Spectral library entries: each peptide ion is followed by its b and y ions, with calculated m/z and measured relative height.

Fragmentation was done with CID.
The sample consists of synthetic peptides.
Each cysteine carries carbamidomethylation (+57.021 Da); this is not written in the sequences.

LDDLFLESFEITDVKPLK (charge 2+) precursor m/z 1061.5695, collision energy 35
344.145:13 (b(3))
357.250:33 (y(3))
457.229:5 (b(4))
485.345:26 (y(4))
584.413:53 (y(5))
595.345:1 (y(10)^2)
604.298:17 (b(5))
638.861:1 (y(11)^2)
699.440:24 (y(6))
703.382:6 (y(12)^2)
717.382:12 (b(6))
759.924:8 (y(13)^2)
800.488:48 (y(7))
833.459:20 (y(14)^2)
846.424:14 (b(7))
883.448:3 (b(15)^2)
890.001:25 (y(15)^2)
913.572:43 (y(8))
933.456:12 (b(8))
947.514:38 (y(16)^2)
988.517:14 (b(17)^2)
1042.614:46 (y(9))
1080.525:7 (b(9))
1189.683:44 (y(10))
1209.567:17 (b(10))
1276.715:100 (y(11))
1322.651:18 (b(11))
1405.757:72 (y(12))
1423.699:7 (b(12))
1518.841:44 (y(13))
1538.726:19 (b(13))
1637.795:17 (b(14))
1665.910:18 (y(14))
1765.889:4 (b(15))
1778.994:1 (y(15))
1862.942:1 (b(16))
1976.026:4 (b(17))

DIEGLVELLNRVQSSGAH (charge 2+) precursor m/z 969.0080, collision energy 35
284.135:4 (y(3))
358.161:2 (b(3))
371.167:14 (y(4))
415.182:11 (b(4))
458.199:35 (y(5))
478.239:1 (y(9)^2)
528.266:16 (b(5))
586.258:13 (y(6))
591.323:5 (y(11)^2)
626.848:5 (b(11)^2)
627.335:13 (b(6))
655.844:9 (y(12)^2)
676.383:2 (b(12)^2)
685.326:25 (y(7))
705.378:15 (y(13)^2)
740.412:9 (b(13)^2)
756.377:16 (b(7))
761.920:8 (y(14)^2)
790.431:58 (y(15)^2)
827.444:2 (b(15)^2)
841.427:28 (y(8))
854.952:33 (y(16)^2)
855.955:4 (b(16)^2)
869.461:20 (b(8))
891.473:4 (b(17)^2)
911.495:73 (y(17)^2)
955.470:51 (y(9))
982.546:5 (b(9))
1068.554:61 (y(10))
1096.589:4 (b(10))
1181.639:49 (y(11))
1252.690:41 (b(11))
1310.681:66 (y(12))
1351.758:64 (b(12))
1409.750:29 (y(13))
1479.817:83 (b(13))
1522.834:2 (y(14))
1566.849:20 (b(14))
1579.855:4 (y(15))
1653.881:18 (b(15))
1708.898:1 (y(16))
1710.902:13 (b(16))
1781.939:100 (b(17))
1821.982:1 (y(17))

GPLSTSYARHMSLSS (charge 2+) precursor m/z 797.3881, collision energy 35
268.166:1 (b(3))
306.166:1 (y(3))
355.198:2 (b(4))
393.198:2 (y(4))
409.203:1 (y(7)^2)
456.245:2 (b(5))
467.243:1 (b(9)^2)
524.238:3 (y(5))
526.253:2 (y(9)^2)
535.773:9 (b(10)^2)
543.277:1 (b(6))
569.769:1 (y(10)^2)
601.293:29 (b(11)^2)
620.293:2 (y(11)^2)
644.809:36 (b(12)^2)
661.297:12 (y(6))
663.809:13 (y(12)^2)
701.351:100 (b(13)^2)
706.341:1 (b(7))
720.351:4 (y(13)^2)
744.867:88 (b(14)^2)
768.877:4 (y(14)^2)
777.378:1 (b(8))
817.398:12 (y(7))
888.436:19 (y(8))
933.479:19 (b(9))
1051.499:16 (y(9))
1070.538:18 (b(10))
1138.531:19 (y(10))
1201.578:14 (b(11))
1239.579:12 (y(11))
1288.610:2 (b(12))
1326.611:9 (y(12))
1401.694:1 (b(13))
1439.695:2 (y(13))

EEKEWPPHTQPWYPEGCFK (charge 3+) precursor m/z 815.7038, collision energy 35
256.120:1 (y(4)^2)
259.092:1 (b(2))
294.181:2 (y(2))
351.658:1 (b(5)^2)
369.168:4 (y(6)^2)
387.187:2 (b(3))
400.185:1 (b(6)^2)
454.212:1 (y(3))
511.233:7 (y(4))
516.230:4 (b(4))
517.241:3 (b(8)^2)
543.739:3 (y(8)^2)
592.266:16 (y(9)^2)
631.794:6 (b(10)^2)
640.276:4 (y(5))
656.295:8 (y(10)^2)
680.320:4 (b(11)^2)
702.309:17 (b(5))
706.819:3 (y(11)^2)
737.329:33 (y(6))
773.360:9 (b(12)^2)
775.348:6 (y(12)^2)
799.362:11 (b(6))
854.891:2 (b(13)^2)
872.401:100 (y(14)^2)
896.415:2 (b(7))
900.392:16 (y(7))
903.418:1 (b(14)^2)
965.441:29 (y(15)^2)
967.939:1 (b(15)^2)
996.450:1 (b(16)^2)
1029.962:11 (y(16)^2)
1033.474:3 (b(8))
1076.465:2 (b(17)^2)
1086.471:4 (y(8))
1094.010:3 (y(17)^2)
1134.521:2 (b(9))
1149.999:1 (b(18)^2)
1158.531:2 (y(18)^2)
1183.524:33 (y(9))
1262.580:3 (b(10))
1311.583:2 (y(10))
1359.633:1 (b(11))
1412.630:3 (y(11))
1549.689:1 (y(12))
1743.795:1 (y(14))

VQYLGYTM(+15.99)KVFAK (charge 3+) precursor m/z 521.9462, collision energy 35
147.113:1 (y(1))
183.113:1 (y(3)^2)
218.150:1 (y(2))
228.134:7 (b(2))
232.647:1 (y(4)^2)
365.218:1 (y(3))
370.212:1 (y(6)^2)
391.198:2 (b(3))
420.736:1 (y(7)^2)
464.287:1 (y(4))
502.268:1 (y(8)^2)
504.282:2 (b(4))
530.778:5 (y(9)^2)
550.776:1 (b(9)^2)
561.303:1 (b(5))
587.320:5 (y(10)^2)
592.382:1 (y(5))
600.310:1 (b(10)^2)
668.852:100 (y(11)^2)
673.844:1 (b(11)^2)
709.363:1 (b(12)^2)
724.366:8 (b(6))
732.881:9 (y(12)^2)
739.417:1 (y(6))
825.414:1 (b(7))
840.465:1 (y(7))
972.450:1 (b(8))
1003.528:1 (y(8))
1060.550:1 (y(9))
1100.544:1 (b(9))
1199.613:1 (b(10))

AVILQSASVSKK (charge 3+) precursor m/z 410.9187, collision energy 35
147.113:1 (y(1))
171.113:41 (b(2))
181.624:1 (y(3)^2)
231.158:1 (y(4)^2)
275.208:1 (y(2))
284.197:7 (b(3))
310.192:1 (y(6)^2)
362.240:1 (y(3))
397.281:2 (b(4))
417.738:4 (y(8)^2)
461.308:1 (y(4))
474.280:29 (y(9)^2)
530.822:100 (y(10)^2)
542.822:1 (b(11)^2)
548.340:2 (y(5))
580.356:6 (y(11)^2)
612.372:1 (b(6))
619.377:1 (y(6))
683.409:1 (b(7))
706.409:1 (y(7))
770.441:1 (b(8))
834.468:1 (y(8))
869.509:1 (b(9))
947.552:1 (y(9))
956.541:1 (b(10))

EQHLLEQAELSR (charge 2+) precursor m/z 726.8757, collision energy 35
258.108:2 (b(2))
262.151:9 (y(2))
352.190:1 (y(6)^2)
375.235:19 (y(3))
395.167:20 (b(3))
416.712:1 (y(7)^2)
473.254:2 (y(8)^2)
475.241:1 (b(8)^2)
504.278:17 (y(4))
508.251:25 (b(4))
575.315:21 (y(5))
596.304:2 (b(10)^2)
598.325:85 (y(10)^2)
621.336:24 (b(5))
639.820:3 (b(11)^2)
662.354:17 (y(11)^2)
703.373:40 (y(6))
750.378:13 (b(6))
832.416:67 (y(7))
878.437:6 (b(7))
945.500:100 (y(8))
949.474:6 (b(8))
1058.584:41 (y(9))
1078.516:11 (b(9))
1191.600:7 (b(10))
1195.643:16 (y(10))
1278.632:5 (b(11))

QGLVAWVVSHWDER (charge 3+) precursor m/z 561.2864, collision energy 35
175.119:4 (y(1))
186.087:1 (b(2))
210.098:1 (y(3)^2)
299.171:4 (b(3))
304.162:60 (y(2))
371.667:5 (y(5)^2)
398.240:2 (b(4))
415.183:8 (y(6)^2)
419.188:3 (y(3))
464.717:22 (y(7)^2)
469.277:1 (b(5))
514.251:40 (y(8)^2)
539.296:6 (b(10)^2)
605.268:5 (y(4))
607.291:36 (y(9)^2)
632.335:1 (b(11)^2)
642.810:100 (y(10)^2)
655.356:1 (b(6))
689.849:16 (b(12)^2)
692.344:21 (y(11)^2)
742.327:2 (y(5))
748.886:12 (y(12)^2)
754.370:3 (b(13)^2)
754.425:3 (b(7))
777.397:7 (y(13)^2)
829.359:4 (y(6))
853.493:1 (b(8))
928.427:2 (y(7))
940.525:1 (b(9))
1027.496:1 (y(8))
1077.584:1 (b(10))

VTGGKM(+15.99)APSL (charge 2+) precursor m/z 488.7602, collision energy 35
201.123:32 (b(2))
219.134:2 (y(2))
222.134:1 (b(5)^2)
258.145:1 (b(3))
295.652:1 (b(6)^2)
315.166:2 (b(4))
316.187:37 (y(3))
331.171:1 (b(7)^2)
331.681:1 (y(6)^2)
360.191:1 (y(7)^2)
379.697:18 (b(8)^2)
387.224:3 (y(4))
388.702:57 (y(8)^2)
423.213:34 (b(9)^2)
439.226:59 (y(9)^2)
443.261:2 (b(5))
534.259:1 (y(5))
590.297:2 (b(6))
661.334:43 (b(7))
662.354:15 (y(6))
719.376:7 (y(7))
758.387:7 (b(8))
776.397:100 (y(8))
845.419:8 (b(9))
877.445:6 (y(9))

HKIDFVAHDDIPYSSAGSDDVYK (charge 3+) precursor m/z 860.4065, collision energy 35
266.161:2 (b(2))
310.176:3 (y(2))
320.153:1 (y(5)^2)
321.174:1 (b(5)^2)
363.669:1 (y(6)^2)
379.245:2 (b(3))
392.180:1 (y(7)^2)
406.227:1 (b(7)^2)
409.245:4 (y(3))
471.214:1 (y(9)^2)
474.756:5 (b(8)^2)
494.272:5 (b(4))
514.730:2 (y(10)^2)
524.271:6 (y(4))
532.270:10 (b(9)^2)
589.783:31 (b(10)^2)
596.262:2 (y(11)^2)
639.298:6 (y(5))
641.341:3 (b(5))
644.788:39 (y(12)^2)
646.325:100 (b(11)^2)
694.852:7 (b(12)^2)
701.330:6 (y(13)^2)
726.330:5 (y(6))
740.409:7 (b(6))
758.844:1 (y(14)^2)
776.383:21 (b(13)^2)
783.352:21 (y(7))
811.446:14 (b(7))
816.357:3 (y(15)^2)
819.899:11 (b(14)^2)
854.389:3 (y(8))
863.415:1 (b(15)^2)
884.887:7 (y(16)^2)
898.934:17 (b(16)^2)
920.405:5 (y(17)^2)
927.444:7 (b(17)^2)
941.421:14 (y(9))
948.505:2 (b(8))
969.939:3 (y(18)^2)
970.961:2 (b(18)^2)
1028.453:29 (y(10))
1028.474:29 (b(19)^2)
1043.474:8 (y(19)^2)
1063.532:2 (b(9))
1085.987:6 (b(20)^2)
1100.987:11 (y(20)^2)
1135.522:10 (b(21)^2)
1157.529:41 (y(21)^2)
1178.559:6 (b(10))
1191.516:10 (y(11))
1217.053:8 (b(22)^2)
1221.577:5 (y(22)^2)
1288.569:84 (y(12))
1291.643:31 (b(11))
1388.696:1 (b(12))
1401.653:6 (y(13))
1516.680:3 (y(14))
1551.759:1 (b(13))
1631.707:3 (y(15))
1638.791:1 (b(14))
1725.823:1 (b(15))
1768.766:1 (y(16))
1839.803:1 (y(17))